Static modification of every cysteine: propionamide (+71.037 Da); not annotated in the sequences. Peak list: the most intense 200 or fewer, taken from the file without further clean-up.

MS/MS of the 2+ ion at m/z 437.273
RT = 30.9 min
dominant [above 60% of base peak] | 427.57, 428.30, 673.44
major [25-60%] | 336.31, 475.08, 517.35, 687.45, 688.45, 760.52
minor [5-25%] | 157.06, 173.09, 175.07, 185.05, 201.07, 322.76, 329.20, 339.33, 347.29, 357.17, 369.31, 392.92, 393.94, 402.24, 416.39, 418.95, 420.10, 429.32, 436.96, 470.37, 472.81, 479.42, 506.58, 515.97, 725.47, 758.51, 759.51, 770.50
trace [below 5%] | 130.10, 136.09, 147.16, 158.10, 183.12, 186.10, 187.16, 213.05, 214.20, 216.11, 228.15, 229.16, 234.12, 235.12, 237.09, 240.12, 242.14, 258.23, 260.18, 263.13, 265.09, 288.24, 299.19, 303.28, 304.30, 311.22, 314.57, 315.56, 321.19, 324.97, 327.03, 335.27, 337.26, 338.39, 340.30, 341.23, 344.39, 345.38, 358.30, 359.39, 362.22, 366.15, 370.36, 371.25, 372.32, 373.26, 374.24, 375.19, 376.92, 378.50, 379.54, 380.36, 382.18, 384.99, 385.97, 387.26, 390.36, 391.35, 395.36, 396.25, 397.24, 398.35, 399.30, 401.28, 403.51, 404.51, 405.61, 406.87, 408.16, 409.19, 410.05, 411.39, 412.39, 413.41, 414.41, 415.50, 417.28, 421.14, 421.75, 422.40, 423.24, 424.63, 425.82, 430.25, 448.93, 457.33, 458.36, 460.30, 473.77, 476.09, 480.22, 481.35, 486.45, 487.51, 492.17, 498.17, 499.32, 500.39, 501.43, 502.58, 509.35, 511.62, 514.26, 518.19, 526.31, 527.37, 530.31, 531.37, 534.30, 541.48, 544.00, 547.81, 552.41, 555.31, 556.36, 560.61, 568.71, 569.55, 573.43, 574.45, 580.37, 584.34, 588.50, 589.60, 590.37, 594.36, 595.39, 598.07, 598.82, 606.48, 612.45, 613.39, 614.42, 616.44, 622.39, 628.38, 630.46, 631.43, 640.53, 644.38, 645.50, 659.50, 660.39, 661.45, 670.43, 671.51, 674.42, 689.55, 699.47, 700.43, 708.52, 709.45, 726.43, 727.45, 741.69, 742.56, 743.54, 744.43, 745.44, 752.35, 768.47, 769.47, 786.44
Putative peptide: LSGVGIISK [99%]
Mods: none; Formula: C39H72N10O12; Calculated monoisotopic mass: 872.5331 Da; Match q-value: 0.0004; Neutral mass: 872.531 Da; Order not shown by the fragments: none
Matched peaks: 147.16 -> y1+; 234.12 -> y2+; 347.29 -> y3+; 460.30 -> y4+; 517.35 -> y5+; 616.44 -> y6+; 673.44 -> y7+; 760.52 -> y8+; 201.07 -> b2+; 258.23 -> b3+; 357.17 -> b4+; 527.37 -> b6+; 240.12 -> b3-H2O+; 509.35 -> b6-H2O+; 622.39 -> b7-H2O+; 173.09 -> a2+; 329.20 -> y3-H2O+ or a4+; 428.30 -> parent-H2O++; 358.30 -> b4+ isotope; 518.19 -> y5+ isotope; 674.42 -> y7+ isotope

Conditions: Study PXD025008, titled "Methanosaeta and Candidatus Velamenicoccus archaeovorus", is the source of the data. Conditions of this sample: run type: fraction series; organism: Methanosaeta and Candidatus Velamenicoccus archaeovorus (enrichment culture); material: cells; medium: methanogenic medium with limonene as carbon source; extract: 10 000 S pellet (10kS cells); fraction: gel slice 02. Enzymatic digestion was performed using trypsin. Mass spectrometer: LTQ Orbitrap Velos. Fragmentation method: CID. Fragment m/z values are accurate only to about 0.5.